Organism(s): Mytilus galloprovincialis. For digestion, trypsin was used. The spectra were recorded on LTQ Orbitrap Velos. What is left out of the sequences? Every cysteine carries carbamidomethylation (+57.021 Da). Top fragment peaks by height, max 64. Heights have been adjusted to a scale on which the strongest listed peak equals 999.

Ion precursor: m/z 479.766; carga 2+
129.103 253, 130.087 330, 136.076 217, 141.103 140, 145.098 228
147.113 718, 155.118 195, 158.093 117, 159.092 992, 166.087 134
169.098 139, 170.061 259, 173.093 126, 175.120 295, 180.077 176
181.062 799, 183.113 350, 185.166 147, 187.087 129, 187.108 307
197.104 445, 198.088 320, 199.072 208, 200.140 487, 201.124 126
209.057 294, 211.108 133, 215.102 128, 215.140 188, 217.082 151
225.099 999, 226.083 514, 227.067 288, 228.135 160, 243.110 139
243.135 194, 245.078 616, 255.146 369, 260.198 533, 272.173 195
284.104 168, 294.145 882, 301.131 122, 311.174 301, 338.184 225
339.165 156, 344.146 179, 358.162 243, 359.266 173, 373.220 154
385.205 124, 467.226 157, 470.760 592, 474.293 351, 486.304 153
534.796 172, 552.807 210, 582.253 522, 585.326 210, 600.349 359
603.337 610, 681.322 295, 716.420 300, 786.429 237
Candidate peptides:
  QNIEDVIK | secure, 99%
PTMs: none
Molecular formula: C41H71N11O15
Monoisotopic mass: 957.5131 Da
Intensity explained: 39%
Observed mass: 957.517 Da
Stretches of unproven order: Q1-N2
Peaks accounted for: [(147.113, "y1 +K"), (260.198, "y2 +I"), (359.266, "y3 +V"), (474.293, "y4 +D"), (603.337, "y5 +E"), (716.420, "y6 +I"), (243.110, "b2 +QN"), (129.103, "y1-H2O"), (130.087, "y1-NH3"), (585.326, "y5-H2O"), (225.099, "b2-H2O"), (226.083, "b2-NH3"), (338.184, "b3-H2O"), (339.165, "b3-NH3"), (467.226, "b4-H2O"), (582.253, "b5-H2O"), (681.322, "b6-H2O"), (470.760, "precursor-H2O++"), (344.146, "EDV internal"), (358.162, "IED internal")]